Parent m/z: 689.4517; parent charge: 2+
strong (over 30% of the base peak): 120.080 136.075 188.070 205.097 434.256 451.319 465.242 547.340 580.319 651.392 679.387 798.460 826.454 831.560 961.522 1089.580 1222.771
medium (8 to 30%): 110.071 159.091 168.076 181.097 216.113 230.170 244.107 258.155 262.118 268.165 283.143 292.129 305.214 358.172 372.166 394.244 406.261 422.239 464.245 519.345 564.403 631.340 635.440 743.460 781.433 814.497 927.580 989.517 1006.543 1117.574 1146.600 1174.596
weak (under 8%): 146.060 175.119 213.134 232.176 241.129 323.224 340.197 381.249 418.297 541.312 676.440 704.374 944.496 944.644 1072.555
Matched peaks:
y1 +K(tmtpro)	451.319
y2 +I	564.403
y3 +A	635.440
y5 +PV	831.560
y6 +I	944.644
b1 +(tmtpro)-E	434.256
b2 +I	547.340
b4 +PV	743.460
b5 +A	814.497
b6 +I	927.580
a1	406.261
a2	519.345
int. PVA	268.165
int. IPVA	381.249
tag ion	305.214
Proposed peptides:
#1 (tmtpro)-EIPVAIK(tmtpro) - more likely than not
#2 (tmtpro)-ELPVAIK(tmtpro) - less likely
Mass alone cannot separate the I and L versions.

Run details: Derived from Mus musculus. Conditions of this sample: material: chondrocytes; extract: total protein (unenriched); fraction: 10. The proteins underwent trypsin digestion. Data were collected on Orbitrap Fusion Lumos.